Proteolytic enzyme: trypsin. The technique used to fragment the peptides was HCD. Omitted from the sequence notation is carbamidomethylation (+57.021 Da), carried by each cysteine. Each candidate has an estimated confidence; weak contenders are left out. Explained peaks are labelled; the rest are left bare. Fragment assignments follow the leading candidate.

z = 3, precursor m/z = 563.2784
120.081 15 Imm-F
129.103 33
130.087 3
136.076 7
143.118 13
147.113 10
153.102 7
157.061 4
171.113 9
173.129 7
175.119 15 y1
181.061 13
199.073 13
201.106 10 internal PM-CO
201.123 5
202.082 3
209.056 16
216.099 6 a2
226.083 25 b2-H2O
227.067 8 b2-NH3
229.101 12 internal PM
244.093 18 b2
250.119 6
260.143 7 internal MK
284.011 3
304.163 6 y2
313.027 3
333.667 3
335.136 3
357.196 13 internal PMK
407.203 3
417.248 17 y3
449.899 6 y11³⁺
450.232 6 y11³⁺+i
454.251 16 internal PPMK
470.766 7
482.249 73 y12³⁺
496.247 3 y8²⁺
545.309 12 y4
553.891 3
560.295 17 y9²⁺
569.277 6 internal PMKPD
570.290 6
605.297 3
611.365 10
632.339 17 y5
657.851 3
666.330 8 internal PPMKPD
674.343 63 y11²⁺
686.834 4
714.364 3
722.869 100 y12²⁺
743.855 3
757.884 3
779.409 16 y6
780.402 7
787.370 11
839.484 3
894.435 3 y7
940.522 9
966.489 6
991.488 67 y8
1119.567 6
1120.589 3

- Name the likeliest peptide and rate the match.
  1) ENPPMKPDFSQLQ[+0.9840]R [confident]